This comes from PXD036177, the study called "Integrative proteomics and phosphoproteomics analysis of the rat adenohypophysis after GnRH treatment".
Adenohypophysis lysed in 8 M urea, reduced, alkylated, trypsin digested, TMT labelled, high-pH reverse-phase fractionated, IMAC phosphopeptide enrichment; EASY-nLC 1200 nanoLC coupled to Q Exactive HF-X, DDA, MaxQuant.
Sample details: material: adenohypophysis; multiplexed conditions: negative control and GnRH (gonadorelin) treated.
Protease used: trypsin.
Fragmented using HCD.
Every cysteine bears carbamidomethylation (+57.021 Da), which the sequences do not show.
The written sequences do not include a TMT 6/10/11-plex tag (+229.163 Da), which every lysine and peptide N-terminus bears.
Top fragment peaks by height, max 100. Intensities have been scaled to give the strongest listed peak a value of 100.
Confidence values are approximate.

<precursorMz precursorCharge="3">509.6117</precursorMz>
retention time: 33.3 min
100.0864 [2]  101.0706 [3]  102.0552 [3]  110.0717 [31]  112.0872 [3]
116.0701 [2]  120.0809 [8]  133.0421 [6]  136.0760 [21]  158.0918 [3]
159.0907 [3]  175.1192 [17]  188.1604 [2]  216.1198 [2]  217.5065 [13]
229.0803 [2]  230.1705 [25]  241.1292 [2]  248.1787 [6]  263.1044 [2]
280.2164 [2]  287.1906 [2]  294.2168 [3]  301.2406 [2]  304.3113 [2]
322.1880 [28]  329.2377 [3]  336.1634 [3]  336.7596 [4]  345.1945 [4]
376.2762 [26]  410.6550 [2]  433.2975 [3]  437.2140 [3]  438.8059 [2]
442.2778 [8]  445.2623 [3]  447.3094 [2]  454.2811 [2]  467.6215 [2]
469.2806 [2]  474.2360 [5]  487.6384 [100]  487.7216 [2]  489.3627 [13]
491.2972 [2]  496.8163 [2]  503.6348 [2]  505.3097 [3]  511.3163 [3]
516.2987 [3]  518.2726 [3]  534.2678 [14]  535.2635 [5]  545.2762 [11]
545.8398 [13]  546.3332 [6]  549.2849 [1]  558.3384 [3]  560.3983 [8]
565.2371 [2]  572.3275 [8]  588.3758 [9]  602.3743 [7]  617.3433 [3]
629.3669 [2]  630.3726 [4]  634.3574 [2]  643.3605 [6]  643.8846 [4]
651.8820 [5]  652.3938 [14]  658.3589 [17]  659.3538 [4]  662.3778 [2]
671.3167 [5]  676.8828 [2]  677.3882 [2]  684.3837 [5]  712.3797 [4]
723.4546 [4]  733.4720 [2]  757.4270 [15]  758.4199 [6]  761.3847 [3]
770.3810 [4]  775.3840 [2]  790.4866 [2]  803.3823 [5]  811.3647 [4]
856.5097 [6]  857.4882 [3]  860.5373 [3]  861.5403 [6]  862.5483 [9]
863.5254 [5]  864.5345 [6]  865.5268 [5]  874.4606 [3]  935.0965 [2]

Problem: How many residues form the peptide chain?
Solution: It has 11 residues.

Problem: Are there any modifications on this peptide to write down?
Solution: Affirmative: deamidation on N2.

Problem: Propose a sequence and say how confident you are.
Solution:
1. EN[Deamidated]AIVVHPDFR: high

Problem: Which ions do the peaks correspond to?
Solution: 110.07 imm(H), 322.19 y2, 230.17 intact tag, 175.12 y1, 658.36 b4, 757.43 b5, 534.27 y4, 545.28 b3, 120.08 imm(F), 856.51 b6, 671.32 y5, 474.24 b2, 770.38 y6, 336.16 y5^2, 112.09 imm(R-17), 158.09 y1-17, 102.06 imm(E), 437.21 y3

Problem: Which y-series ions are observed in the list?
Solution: y1, y2, y3, y4, y5 and y6.

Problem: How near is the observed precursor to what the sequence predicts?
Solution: The mass error is +2.7 ppm, as the calculated m/z is 509.6103.

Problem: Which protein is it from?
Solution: von Willebrand factor A domain-containing protein 8 (Vwa8, A0A0G2K3W1), residues 887 to 897.